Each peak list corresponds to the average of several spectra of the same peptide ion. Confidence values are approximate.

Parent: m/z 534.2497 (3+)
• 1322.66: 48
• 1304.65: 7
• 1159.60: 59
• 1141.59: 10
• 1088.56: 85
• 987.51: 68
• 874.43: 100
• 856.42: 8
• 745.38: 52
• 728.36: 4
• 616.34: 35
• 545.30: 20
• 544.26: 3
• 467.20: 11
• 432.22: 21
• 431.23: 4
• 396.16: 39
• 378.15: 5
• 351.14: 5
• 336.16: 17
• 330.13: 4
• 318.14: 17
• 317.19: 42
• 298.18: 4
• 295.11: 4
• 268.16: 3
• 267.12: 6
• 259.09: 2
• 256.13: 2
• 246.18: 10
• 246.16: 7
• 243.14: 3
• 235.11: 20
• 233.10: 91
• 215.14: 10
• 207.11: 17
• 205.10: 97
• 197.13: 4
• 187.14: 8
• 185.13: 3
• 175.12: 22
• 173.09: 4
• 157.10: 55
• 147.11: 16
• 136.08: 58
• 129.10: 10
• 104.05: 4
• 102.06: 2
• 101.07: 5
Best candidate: TMYAM(+15.99)LEEAIDAAR [0.99]
Mods: oxidation on M5 | Chemical formula: C67H109N17O24S2 | Calculated mass: 1599.7273 Da | Matched intensity: 68%
Ions assigned: y1+ = 175.12, y2+ = 246.16, y3+ = 317.19, y4+ = 432.22, y5+ = 545.30, y6+ = 616.34, y7+ = 745.38, y8+ = 874.43, y9+ = 987.51, b2+ = 233.10, b3+ = 396.16, b4+ = 467.20, y7-NH3+ = 728.36, y8-H2O+ = 856.42, y11-CH4SO+ = 1141.59, y12-CH4SO+ = 1304.65, b3-H2O+ = 378.15, a2+ = 205.10, int(AI) = 185.13, int(YA-CO) = 207.11, int(LE-CO) = 215.14, int(YA) = 235.11, int(LE) = 243.14, int(EE) = 259.09, int(MY-CO) = 267.12, int(MY) = 295.11, int(EEA) = 330.13, imm E = 102.06, imm M = 104.05, imm Y = 136.08

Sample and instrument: The biological material was derived from Escherichia coli. Peptides were fragmented with HCD.